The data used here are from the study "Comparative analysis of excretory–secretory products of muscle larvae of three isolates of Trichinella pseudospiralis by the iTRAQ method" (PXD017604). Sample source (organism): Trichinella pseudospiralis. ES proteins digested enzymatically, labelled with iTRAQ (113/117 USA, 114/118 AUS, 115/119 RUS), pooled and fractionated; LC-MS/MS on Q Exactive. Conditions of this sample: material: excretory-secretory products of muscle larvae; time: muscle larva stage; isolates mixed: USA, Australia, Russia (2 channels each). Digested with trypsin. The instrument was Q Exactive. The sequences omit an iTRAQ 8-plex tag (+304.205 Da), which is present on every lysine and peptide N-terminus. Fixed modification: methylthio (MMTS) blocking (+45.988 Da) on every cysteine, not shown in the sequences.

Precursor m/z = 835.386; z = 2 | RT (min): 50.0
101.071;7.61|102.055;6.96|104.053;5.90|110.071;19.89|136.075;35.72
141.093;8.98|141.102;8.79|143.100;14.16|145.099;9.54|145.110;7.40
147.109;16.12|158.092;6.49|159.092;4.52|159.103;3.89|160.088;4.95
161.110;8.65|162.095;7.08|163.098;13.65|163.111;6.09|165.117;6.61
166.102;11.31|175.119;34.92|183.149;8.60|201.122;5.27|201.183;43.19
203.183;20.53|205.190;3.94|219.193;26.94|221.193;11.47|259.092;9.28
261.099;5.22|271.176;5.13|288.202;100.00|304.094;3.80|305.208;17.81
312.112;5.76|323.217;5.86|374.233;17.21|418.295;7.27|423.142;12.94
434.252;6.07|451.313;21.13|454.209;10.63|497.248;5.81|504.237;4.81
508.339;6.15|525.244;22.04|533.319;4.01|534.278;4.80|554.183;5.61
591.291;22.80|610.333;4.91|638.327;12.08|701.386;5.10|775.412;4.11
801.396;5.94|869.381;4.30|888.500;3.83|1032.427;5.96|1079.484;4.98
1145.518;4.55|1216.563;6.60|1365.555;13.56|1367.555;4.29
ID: CALYYDMGDIR
ID confidence: 50%
Competing matches: CAIYYDMGDIR - 50%
These differ only by I and L, which have the same mass.
Peak identities (best match):
  175.119 y1
  288.202 y2
  591.291 y5
  869.381 y7
  1145.518 y9
  1216.563 y10
  454.209 b1
  525.244 b2
  638.327 b3
  801.396 b4
  1079.484 b6
  158.092 y1-17
  271.176 y2-17
  497.248 a2
  610.333 a3
  304.094 int DMG
  104.053 immonium M
  136.075 immonium Y